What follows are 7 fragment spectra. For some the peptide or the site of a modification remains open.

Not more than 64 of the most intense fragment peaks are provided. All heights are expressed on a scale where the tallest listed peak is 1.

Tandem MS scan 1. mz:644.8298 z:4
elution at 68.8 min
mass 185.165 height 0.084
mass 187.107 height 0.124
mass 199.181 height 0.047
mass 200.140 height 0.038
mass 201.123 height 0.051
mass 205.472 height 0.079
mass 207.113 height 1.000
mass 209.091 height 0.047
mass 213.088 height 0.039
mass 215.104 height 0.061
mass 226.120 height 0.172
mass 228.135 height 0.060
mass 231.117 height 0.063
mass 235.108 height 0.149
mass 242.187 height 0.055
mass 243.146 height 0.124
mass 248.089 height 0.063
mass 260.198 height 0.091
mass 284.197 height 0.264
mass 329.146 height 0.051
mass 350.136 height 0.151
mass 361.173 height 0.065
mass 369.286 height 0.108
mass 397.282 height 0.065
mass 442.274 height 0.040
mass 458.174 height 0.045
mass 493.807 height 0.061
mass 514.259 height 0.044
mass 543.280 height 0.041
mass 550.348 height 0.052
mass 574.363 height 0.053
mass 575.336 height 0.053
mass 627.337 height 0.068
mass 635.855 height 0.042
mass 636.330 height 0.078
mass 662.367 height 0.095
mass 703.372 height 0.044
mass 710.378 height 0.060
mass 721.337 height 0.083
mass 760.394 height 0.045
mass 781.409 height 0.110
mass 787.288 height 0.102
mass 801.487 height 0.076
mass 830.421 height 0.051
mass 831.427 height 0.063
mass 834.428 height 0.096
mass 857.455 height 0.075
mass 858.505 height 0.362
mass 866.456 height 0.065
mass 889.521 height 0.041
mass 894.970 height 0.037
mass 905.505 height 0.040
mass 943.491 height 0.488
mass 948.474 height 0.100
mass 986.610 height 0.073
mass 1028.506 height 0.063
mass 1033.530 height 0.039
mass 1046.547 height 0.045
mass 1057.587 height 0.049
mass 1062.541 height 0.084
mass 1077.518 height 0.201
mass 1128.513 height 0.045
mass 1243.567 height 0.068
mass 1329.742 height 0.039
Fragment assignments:
- y2, 260.198
- y6, 574.363
- y9, 801.487
- y10, 858.505
- y11, 986.610
- y11++, 493.807
- y12++, 550.348
- y14, 1329.742
- y17++, 866.456
- y18++, 894.970
- y19++, 943.491
- y23+++, 781.409
- y24+++, 830.421
- b2, 235.108
- b3, 350.136
- y2-H2O, 242.187
- y17-H2O++, 857.455
- a2, 207.113
- DV-CO internal, 187.107
- SI internal, 201.123
- DV internal, 215.104
- GVA internal, 228.135
- NK internal, 243.146
- DVN internal, 329.146
- PGC(cam)E(me) internal, 458.174
Candidates:
1) SFDVNKPGC(cam)E(me)VDDLKGGVAGGSILK, 65%
2) SFDVNKPGC(cam)EVDD(me)LKGGVAGGSILK, 10%
3) SFDVNKPGC(cam)EVD(me)DLKGGVAGGSILK, 10%
The site of the modification is ambiguous.

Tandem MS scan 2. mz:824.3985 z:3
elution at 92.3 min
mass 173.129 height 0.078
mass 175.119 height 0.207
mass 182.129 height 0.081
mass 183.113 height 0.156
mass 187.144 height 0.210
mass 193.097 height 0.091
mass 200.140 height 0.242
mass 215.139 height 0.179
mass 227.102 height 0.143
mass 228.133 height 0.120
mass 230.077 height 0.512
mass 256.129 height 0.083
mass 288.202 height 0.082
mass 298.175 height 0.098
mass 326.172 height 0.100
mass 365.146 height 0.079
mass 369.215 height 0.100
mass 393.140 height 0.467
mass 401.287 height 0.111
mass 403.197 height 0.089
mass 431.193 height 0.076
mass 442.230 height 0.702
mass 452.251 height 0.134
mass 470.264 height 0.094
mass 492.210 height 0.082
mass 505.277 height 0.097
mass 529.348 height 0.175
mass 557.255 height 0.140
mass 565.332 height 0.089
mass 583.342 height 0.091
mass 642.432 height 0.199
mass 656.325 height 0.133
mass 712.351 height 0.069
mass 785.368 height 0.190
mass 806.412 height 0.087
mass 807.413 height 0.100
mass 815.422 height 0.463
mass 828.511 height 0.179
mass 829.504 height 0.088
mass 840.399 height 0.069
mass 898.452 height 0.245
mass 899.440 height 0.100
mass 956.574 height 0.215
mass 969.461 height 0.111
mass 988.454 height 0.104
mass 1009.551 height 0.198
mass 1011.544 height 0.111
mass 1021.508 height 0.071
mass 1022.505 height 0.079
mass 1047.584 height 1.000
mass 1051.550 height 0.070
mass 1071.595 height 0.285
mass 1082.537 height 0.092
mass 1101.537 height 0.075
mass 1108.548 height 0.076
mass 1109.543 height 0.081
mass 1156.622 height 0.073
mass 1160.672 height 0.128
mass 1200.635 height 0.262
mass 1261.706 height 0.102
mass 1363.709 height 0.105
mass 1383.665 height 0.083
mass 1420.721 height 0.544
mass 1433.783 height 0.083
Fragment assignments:
- y4, 442.230
- y5, 557.255
- y6, 656.325
- y7, 785.368
- y8, 898.452
- y9, 1011.544
- y12, 1383.665
- b2, 230.077
- b3, 393.140
- b4, 492.210
- a3, 365.146
- VPE internal, 326.172
Candidates:
1) DNYVPEVSALDQEIIEVDPD(-h2o)TK, 25%
2) DNYVPEVSALDQEIIEVDPDT(-h2o)K, 15%
The site of the modification is ambiguous.

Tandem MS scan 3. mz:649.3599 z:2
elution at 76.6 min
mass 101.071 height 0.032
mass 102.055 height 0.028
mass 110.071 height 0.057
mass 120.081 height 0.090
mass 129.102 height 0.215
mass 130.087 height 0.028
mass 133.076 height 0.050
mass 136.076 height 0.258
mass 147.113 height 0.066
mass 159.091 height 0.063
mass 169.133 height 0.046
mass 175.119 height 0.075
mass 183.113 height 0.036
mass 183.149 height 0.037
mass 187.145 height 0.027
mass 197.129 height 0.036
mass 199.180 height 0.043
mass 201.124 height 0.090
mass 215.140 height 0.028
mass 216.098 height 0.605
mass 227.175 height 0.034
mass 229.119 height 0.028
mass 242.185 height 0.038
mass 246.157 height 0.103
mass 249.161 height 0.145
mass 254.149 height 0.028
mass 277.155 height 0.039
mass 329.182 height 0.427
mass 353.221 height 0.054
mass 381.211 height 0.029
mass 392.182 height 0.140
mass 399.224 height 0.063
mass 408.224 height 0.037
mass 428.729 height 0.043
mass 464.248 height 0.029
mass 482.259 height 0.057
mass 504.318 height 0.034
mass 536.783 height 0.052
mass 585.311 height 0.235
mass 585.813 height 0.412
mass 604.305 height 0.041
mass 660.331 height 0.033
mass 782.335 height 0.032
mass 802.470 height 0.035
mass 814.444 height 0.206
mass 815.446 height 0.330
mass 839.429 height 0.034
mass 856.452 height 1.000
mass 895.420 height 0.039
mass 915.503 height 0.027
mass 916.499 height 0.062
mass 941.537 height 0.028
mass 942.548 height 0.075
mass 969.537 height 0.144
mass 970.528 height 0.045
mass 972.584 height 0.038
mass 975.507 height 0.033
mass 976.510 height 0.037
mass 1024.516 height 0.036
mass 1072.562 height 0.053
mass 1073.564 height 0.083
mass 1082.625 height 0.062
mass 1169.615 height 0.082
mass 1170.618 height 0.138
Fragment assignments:
- y1, 175.119
- y2, 246.157
- y5, 660.331
- y7, 856.452
- y7++, 428.729
- y8, 969.537
- y9, 1082.625
- b2, 216.098
- b3, 329.182
- y7-NH3, 839.429
- VIE(cam)-H2O internal, 381.211
- VIE(cam) internal, 399.224
Candidates:
1) TNIIPVIE(cam)DAR, 55%
2) TNIIPVLE(cam)DAR, 15%
3) TNIIPVLED(cam)AR, 5%

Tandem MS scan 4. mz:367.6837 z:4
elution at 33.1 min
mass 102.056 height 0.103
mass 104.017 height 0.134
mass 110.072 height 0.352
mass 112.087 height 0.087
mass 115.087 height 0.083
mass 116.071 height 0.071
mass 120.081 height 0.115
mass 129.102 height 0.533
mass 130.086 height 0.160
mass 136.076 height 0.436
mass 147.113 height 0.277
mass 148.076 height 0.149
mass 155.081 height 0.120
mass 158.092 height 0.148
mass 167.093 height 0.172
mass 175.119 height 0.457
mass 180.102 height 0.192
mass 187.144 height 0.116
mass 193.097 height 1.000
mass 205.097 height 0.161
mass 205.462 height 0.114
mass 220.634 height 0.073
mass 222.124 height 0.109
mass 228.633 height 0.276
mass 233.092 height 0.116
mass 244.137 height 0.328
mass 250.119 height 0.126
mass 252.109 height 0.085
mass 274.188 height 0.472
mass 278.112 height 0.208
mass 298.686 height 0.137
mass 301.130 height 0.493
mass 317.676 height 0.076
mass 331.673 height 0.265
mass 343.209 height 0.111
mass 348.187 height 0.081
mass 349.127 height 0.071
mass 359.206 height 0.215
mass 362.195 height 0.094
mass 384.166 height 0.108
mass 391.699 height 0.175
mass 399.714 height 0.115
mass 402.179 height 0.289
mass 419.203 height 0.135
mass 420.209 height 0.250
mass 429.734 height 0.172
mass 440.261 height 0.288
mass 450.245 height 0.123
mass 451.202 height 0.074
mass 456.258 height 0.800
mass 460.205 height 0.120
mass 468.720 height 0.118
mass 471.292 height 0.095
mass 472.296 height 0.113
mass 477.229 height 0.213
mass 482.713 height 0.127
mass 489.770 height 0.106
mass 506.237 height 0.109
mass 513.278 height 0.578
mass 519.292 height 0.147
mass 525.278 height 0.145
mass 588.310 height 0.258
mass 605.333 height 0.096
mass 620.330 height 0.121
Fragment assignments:
- y1, 175.119
- y2, 274.188
- y5, 588.310
- y6++, 391.699
- y7++, 420.209
- y8++, 477.229
- b2, 301.130
- b3, 402.179
- y1-NH3, 158.092
- y4-H2O, 456.258
- y4-H2O++, 228.633
- y8-NH3++, 468.720
- b3-H2O, 384.166
- E immonium, 102.056
- H immonium, 110.072
- R-NH3 immonium, 112.087
- Y immonium, 136.076
Candidates:
1) YHTINGH(cam)NAEVR, 85%
Residues the ladder does not order: Y1-H2, N8-E10

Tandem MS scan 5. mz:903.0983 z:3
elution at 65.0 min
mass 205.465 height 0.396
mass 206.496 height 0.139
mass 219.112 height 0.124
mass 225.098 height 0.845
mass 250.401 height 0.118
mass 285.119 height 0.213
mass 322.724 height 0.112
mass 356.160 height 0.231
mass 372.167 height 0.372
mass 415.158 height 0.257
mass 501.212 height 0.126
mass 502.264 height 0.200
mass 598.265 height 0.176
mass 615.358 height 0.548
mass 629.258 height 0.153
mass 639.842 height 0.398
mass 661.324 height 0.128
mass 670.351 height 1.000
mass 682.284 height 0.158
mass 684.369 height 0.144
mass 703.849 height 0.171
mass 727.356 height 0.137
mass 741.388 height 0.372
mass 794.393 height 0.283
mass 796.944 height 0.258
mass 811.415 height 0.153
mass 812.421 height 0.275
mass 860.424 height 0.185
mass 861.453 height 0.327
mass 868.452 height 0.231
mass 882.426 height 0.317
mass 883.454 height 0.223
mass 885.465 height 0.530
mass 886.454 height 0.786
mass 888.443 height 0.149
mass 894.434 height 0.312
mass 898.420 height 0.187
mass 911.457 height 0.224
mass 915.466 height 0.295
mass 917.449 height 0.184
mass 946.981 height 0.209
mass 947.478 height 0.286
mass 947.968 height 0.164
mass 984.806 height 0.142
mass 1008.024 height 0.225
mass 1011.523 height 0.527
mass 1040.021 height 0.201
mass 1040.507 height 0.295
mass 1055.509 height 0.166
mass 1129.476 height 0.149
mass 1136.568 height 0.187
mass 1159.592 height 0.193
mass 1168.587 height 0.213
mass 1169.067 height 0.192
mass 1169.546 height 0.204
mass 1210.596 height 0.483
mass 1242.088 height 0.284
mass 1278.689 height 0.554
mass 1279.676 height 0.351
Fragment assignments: none
Candidates: not identified

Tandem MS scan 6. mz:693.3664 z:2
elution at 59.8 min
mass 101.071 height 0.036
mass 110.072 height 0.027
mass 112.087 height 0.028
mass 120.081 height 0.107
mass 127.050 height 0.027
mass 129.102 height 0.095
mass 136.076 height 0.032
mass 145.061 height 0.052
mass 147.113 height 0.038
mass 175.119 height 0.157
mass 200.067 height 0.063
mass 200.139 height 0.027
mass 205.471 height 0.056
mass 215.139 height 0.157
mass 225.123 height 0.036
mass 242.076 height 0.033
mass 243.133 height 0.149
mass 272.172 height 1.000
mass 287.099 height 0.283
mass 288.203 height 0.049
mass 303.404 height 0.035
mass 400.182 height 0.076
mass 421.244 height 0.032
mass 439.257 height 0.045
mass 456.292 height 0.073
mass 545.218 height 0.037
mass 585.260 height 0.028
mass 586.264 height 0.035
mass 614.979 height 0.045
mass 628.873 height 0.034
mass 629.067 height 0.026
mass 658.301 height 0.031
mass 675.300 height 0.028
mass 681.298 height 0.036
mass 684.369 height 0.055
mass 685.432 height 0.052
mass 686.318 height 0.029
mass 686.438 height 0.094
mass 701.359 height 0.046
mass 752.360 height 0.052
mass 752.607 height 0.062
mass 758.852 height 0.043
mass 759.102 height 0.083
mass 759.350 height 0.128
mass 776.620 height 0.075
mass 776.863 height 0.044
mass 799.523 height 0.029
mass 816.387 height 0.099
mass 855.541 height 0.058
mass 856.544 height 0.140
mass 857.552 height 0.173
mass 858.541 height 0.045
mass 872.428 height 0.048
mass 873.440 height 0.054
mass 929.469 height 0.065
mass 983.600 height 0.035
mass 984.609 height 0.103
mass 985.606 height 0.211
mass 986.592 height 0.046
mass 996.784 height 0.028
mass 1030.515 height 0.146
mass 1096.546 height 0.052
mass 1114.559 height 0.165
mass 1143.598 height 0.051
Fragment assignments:
- y1, 175.119
- y2, 272.172
- y5, 701.359
- y6, 816.387
- y7, 929.469
- y8, 1030.515
- y9, 1143.598
- b2, 243.133
- b9, 1114.559
- y6-NH3++, 400.182
- b2-H2O, 225.123
- b4-H2O, 439.257
- b9-H2O, 1096.546
- a2, 215.139
- precursor-H2O++, 684.369
- DE(cam)KD internal, 545.218
- R-NH3 immonium, 112.087
Candidates:
1) ELLTLDE(cam)KDPR, 40%
2) ELLTLDEK(cam)DPR, 20%
3) ELLTLDEKD(cam)PR, 20%
The site of the modification is ambiguous.

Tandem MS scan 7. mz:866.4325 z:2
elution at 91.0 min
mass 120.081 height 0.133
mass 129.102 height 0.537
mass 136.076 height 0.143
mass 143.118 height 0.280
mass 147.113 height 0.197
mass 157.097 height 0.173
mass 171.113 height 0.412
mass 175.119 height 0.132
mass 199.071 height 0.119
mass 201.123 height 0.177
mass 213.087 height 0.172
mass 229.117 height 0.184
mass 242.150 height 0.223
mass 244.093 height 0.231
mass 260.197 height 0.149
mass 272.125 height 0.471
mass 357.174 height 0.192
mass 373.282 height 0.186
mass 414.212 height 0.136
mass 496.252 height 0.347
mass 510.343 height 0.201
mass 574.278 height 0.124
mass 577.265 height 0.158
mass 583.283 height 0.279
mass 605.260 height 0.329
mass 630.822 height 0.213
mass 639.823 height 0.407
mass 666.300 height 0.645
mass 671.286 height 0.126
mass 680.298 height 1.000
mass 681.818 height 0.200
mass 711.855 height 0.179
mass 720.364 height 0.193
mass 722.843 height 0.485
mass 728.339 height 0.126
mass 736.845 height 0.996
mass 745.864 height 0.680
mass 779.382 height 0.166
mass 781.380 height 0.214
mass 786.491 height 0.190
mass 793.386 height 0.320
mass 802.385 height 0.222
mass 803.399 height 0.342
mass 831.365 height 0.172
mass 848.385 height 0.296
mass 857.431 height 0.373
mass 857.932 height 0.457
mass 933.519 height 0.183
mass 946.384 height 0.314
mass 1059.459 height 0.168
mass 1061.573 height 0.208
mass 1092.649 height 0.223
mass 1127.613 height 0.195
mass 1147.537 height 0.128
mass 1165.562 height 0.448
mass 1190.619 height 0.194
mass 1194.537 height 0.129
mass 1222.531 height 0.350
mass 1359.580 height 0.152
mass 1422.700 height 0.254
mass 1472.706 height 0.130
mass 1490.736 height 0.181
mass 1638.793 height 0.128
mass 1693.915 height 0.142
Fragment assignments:
- y1, 147.113
- y2, 260.197
- y3, 373.282
- y4, 510.343
- y6, 786.491
- y9, 1165.562
- y9++, 583.283
- y10++, 639.823
- y12, 1490.736
- y12++, 745.864
- y13++, 781.380
- b2, 171.113
- b3, 242.150
- b8, 831.365
- b9, 946.384
- b10, 1059.459
- b11, 1222.531
- b12, 1359.580
- b12++, 680.298
- b13++, 736.845
- b14++, 793.386
- y1-H2O, 129.102
- y9-H2O, 1147.537
- y9-H2O++, 574.278
- y10-H2O++, 630.822
- y12-H2O, 1472.706
- b12-H2O++, 671.286
- a2, 143.118
- a11, 1194.537
- precursor-H2O++, 857.431
- precursor-NH3++, 857.932
- DL-CO internal, 201.123
- PD internal, 213.087
- DL internal, 229.117
- LYH internal, 414.212
- Y immonium, 136.076
Candidates:
1) GLAPDLPEDLYHLIK with a calcium ion in place of two protons (+37.947 Da); the site is not settled, 90%

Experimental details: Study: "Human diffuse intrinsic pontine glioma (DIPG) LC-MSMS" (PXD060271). This one is from Homo sapiens. Conditions of this sample: material: cells; extract: anti-Flag immunoprecipitation. The proteins had been digested by trypsin. Peptides were fragmented with HCD and the spectra were recorded on Q Exactive HF.